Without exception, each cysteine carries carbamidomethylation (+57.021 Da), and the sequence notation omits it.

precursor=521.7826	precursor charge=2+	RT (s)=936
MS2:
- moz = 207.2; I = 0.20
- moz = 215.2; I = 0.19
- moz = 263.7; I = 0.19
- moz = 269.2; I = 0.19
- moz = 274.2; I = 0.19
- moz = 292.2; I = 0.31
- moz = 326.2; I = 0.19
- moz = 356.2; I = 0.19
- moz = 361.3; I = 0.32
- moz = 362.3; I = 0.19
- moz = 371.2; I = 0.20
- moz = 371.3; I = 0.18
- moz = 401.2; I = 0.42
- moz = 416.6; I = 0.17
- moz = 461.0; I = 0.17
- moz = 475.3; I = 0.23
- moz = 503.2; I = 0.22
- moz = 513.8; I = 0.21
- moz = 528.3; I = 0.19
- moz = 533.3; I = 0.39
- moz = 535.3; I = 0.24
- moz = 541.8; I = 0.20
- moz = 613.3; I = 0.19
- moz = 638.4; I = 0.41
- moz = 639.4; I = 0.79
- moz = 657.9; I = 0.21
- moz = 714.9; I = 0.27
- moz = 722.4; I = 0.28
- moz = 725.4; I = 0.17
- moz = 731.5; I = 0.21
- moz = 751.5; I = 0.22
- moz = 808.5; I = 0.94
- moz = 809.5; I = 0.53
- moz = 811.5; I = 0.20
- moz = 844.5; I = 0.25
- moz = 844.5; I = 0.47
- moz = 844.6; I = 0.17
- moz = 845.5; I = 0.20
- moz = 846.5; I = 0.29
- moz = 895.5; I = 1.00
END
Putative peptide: FSGLYNITK, confident
PTMs: none | Mass error: +1.1 ppm | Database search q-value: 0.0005 | Organism: Saccharomyces cerevisiae | Neutral mass: 1041.551 Da | Order not fixed by the main ion series: I7-K9
Assigned peaks: a2 207.2, b3-H2O 274.2, b3 292.2, y3 361.3, y4 475.3, y5 638.4, y6 751.5, y7 808.5, y7 13C 809.5, y8 895.5

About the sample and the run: The sample is from Saccharomyces cerevisiae. Label-free proteomics of vacuoles isolated from wild-type and vps35Δ (retromer-deficient) Saccharomyces cerevisiae BY4741 cells harvested at stationary phase. The aim is to identify retromer cargoes that accumulate on vacuoles when retromer fails and that promote vacuolar membrane curvature linked to lipid droplet degradation. Sample details: strain: BY4741; material: isolated vacuoles; genotype: vps35 deletion; time: stationary phase. Digest: trypsin. Fragment tolerance: 0.5 m/z.